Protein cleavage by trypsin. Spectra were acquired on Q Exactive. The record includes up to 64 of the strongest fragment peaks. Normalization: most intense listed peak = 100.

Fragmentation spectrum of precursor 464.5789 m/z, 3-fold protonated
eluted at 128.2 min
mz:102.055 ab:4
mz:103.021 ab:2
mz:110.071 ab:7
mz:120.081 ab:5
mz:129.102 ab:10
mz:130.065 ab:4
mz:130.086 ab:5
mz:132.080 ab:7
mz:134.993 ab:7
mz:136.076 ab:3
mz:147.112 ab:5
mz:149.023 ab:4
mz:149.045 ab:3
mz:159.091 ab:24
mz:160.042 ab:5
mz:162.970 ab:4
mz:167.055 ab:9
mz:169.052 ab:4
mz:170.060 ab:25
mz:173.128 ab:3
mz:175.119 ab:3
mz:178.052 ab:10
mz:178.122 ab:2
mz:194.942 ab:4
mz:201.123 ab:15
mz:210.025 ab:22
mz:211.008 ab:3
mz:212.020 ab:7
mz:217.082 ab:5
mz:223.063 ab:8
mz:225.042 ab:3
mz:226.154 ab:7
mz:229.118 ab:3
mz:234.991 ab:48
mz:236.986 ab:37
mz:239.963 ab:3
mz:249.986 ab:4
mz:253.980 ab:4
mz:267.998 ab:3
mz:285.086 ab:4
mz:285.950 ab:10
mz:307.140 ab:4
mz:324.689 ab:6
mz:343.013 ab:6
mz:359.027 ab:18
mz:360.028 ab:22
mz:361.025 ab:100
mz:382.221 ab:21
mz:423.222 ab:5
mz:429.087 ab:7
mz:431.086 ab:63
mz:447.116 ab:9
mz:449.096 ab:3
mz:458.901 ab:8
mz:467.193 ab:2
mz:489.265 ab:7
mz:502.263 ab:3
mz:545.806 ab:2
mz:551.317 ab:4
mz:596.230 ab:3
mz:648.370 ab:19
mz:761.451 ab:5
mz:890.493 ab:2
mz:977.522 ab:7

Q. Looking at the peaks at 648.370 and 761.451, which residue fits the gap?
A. Delta = 113.081; match: leucine or isoleucine (L/I) (residue mass 113.084).

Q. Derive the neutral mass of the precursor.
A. It is 1390.715 Da, since (m/z − 1.00728) × 3 gives that value.

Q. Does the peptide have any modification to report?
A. No modification to report.

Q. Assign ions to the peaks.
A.
| m/z | ion |
|---|---|
| 147.112 | y1 |
| 423.222 | y3 |
| 551.317 | y4 |
| 648.370 | y5 |
| 324.689 | y5^2+ |
| 761.451 | y6 |
| 890.493 | y7 |
| 977.522 | y8 |
| 489.265 | y8^2+ |
| 545.806 | y9^2+ |
| 129.102 | y1-H2O |
| 130.086 | y1-NH3 |
| 458.901 | precursor-NH3^3+ |
| 102.055 | Imm-E |
| 120.081 | Imm-F |
| 159.091 | Imm-W |

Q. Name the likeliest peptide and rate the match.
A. WDLSELPKFEK (confidence 99%)

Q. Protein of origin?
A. Probable ATP-dependent RNA helicase DDX17 (DDX17, Q92841, Homo sapiens), residues 122 to 132 (shared; other genes: 1).

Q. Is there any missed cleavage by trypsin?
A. missed=1; after K8.

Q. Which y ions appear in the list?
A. y1, y3, y4, y5, y6, y7, y8 and y9.

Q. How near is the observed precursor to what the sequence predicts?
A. A theoretical m/z of 464.5784 puts the error at +1.2 ppm.